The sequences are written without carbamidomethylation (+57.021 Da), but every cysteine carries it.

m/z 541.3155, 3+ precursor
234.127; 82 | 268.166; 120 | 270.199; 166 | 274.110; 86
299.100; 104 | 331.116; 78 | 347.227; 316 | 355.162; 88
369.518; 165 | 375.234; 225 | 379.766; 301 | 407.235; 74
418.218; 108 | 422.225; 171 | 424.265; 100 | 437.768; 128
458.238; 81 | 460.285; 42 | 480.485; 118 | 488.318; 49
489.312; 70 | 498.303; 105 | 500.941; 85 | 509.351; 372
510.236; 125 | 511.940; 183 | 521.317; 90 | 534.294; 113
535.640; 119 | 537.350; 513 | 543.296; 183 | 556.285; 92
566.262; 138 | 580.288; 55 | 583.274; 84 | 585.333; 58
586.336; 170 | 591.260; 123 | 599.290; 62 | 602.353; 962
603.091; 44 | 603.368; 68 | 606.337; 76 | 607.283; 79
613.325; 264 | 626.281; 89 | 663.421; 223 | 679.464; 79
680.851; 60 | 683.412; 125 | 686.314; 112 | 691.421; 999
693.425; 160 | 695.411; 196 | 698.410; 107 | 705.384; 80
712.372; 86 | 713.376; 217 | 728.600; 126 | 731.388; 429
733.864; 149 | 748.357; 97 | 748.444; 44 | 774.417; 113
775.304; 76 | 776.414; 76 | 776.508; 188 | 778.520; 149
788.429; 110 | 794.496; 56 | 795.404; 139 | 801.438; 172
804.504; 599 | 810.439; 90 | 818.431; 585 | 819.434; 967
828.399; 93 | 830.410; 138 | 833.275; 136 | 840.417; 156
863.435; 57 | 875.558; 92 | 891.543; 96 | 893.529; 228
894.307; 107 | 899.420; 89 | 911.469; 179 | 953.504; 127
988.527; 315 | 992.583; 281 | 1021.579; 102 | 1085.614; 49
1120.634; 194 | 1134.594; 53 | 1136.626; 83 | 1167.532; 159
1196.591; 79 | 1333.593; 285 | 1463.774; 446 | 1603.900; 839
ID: LRPGLPGISENITVR
ID confidence: 0.99
Competing matches: none
Modified residues: none; Elemental formula: C71H124N22O21; Explained intensity: 32%; Cleavages seen: 9 of 14; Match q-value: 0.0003; Measured neutral mass: 1620.925 Da
Peak annotations:
mz,ion
268.166,int(PGL)
375.234,y3+
407.235,b4-NH3+
424.265,b4+
437.768,b9-NH3++
488.318,y4+
509.351,a5+
534.294,y10-H2O++
535.640,p-NH3+++
537.350,b5+
543.296,y10++
585.333,y5-NH3+
602.353,y5+
691.421,b7+
776.508,a8+
804.504,b8+
818.431,y7+
891.543,b9+
988.527,y9+

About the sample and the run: The protease used was trypsin. MS/MS acquired on timsTOF Pro.